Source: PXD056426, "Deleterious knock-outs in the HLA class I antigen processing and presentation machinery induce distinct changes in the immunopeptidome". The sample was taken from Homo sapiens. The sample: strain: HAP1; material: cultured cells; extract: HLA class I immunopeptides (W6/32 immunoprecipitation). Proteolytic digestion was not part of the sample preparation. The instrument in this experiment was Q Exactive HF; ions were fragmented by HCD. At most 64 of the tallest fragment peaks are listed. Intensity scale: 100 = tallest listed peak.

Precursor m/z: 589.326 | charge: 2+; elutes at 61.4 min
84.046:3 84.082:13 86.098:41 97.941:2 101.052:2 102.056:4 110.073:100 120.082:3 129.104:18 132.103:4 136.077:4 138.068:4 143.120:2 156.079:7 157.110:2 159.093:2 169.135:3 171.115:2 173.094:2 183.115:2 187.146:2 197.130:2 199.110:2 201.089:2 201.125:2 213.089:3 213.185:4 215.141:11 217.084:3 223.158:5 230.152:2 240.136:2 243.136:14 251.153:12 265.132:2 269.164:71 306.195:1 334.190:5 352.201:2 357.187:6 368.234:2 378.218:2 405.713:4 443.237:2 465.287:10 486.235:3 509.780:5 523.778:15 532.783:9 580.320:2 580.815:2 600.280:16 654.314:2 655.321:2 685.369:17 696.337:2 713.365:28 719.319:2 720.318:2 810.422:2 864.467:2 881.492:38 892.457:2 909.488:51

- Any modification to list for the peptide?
  No modifications to list.

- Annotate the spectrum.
  y1	132.10
y2	269.16
y3	368.23
y4	465.29
b4	486.24
b5	600.28
b6	713.37
b7	810.42
b7(2+)	405.71
b8	909.49
b9(2+)	523.78
y2-H2O	251.15
b6-NH3	696.34
b8-NH3	892.46
a6	685.37
a8	881.49
precursor-H2O(2+)	580.32
precursor-NH3(2+)	580.82
int PV-CO	169.14
int EA-CO	173.09
int PV	197.13
int EA	201.09
int PVH	334.19
int ENI	357.19
imm E-H2O	84.05
imm L/I	86.10
imm E	102.06
imm H	110.07

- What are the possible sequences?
  - REAENIPVHL (confidence 99%)

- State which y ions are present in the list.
  y1, y2, y3 and y4.

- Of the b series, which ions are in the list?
  b4, b5, b6, b7, b8 and b9.

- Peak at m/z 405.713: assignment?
  That peak, m/z 405.713, is b7(2+): the first 7 residues (REAENIP), charge 2+.

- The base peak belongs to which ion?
  Ion imm H is the peak at m/z 110.073: the immonium ion of histidine.